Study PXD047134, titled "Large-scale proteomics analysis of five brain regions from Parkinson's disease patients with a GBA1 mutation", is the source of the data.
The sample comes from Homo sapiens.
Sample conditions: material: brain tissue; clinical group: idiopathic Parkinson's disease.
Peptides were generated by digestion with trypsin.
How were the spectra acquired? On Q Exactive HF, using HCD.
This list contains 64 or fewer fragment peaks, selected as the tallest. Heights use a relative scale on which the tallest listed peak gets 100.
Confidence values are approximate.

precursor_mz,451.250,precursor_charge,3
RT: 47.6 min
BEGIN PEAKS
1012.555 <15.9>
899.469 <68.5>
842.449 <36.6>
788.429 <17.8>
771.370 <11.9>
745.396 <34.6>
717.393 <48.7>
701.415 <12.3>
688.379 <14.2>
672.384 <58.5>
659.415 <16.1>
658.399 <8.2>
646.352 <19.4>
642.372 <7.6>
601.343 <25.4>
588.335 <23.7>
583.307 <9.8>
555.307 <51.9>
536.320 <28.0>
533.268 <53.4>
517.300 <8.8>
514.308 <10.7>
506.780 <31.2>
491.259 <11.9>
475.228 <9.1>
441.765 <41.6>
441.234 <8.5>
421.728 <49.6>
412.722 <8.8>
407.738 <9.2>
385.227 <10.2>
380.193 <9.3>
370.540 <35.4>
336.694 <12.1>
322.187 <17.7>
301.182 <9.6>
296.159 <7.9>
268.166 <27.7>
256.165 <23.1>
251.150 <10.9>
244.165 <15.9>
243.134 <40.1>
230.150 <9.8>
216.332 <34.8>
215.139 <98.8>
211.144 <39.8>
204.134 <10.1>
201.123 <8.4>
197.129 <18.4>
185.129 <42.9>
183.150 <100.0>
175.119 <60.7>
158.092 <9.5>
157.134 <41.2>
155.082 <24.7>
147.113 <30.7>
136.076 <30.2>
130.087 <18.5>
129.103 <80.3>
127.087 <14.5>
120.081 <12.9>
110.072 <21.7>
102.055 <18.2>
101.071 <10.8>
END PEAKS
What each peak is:
* 147.113 = y1
* 204.134 = y2
* 514.308 = y5
* 601.343 = y6
* 688.379 = y7
* 745.396 = y8
* 842.449 = y9
* 421.728 = y9 2+
* 899.469 = y10
* 1012.555 = y11
* 506.780 = y11 2+
* 555.307 = y12 2+
* 370.540 = y12 3+
* 243.134 = b2
* 129.103 = y1-H2O
* 130.087 = y1-NH3
* 412.722 = y9-H2O 2+
* 441.234 = y10-H2O 2+
* 646.352 = b7-H2O
* 215.139 = a2
* 268.166 = internal PLG
* 102.055 = immonium E
Matches:
#1 LEPLGPGSSGRPGK - 99%
Theoretical neutral mass: 1350.7256 Da; Bond coverage: 10 of 13; Protein: Protein bassoon (BSN, Q9UPA5); Taxon: Homo sapiens